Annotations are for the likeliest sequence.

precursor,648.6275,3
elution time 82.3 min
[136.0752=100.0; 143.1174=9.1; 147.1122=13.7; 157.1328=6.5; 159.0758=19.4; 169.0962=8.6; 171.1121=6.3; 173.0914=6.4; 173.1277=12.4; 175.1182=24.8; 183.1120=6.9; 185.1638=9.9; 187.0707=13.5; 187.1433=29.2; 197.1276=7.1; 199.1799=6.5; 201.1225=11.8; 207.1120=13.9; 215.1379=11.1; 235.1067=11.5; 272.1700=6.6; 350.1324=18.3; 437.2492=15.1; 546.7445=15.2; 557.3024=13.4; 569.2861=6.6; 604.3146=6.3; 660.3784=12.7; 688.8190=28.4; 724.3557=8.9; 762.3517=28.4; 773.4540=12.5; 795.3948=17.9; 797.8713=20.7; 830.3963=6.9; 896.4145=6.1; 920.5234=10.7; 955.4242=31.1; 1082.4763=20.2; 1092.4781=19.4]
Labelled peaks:
y1 +R: 175.1182
y3 +VY: 437.2492
y6 +TAD: 724.3557
y7 +A: 795.3948
y8 +C(cam): 955.4242
y9 +H: 1092.4781
y9^2: 546.7445
y13^2: 688.8190
y14^2 +F: 762.3517
y15^2 +A: 797.8713
b2 +DA: 187.0707
b3 +Y: 350.1324
a2: 159.0758
GL-CO internal: 143.1174
GL internal: 171.1121
AT internal: 173.0914
AY-CO internal: 207.1120
AY internal: 235.1067
imm Y: 136.0752
Peptide matches:
- DAYAFGGGLHC(cam)ATADVYR: 99%
Modified residues: carbamidomethylation on C11
Formula: C85H122N24O27S
Share of listed intensity explained: 64%
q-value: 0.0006
Neutral mass: 1942.861 Da
Order taken from the database: D1-A2, G6-L9, T13-D15, V16-Y17

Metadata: For digestion, trypsin was used. The fragmentation method was HCD, and the measurements were made on Q Exactive Plus.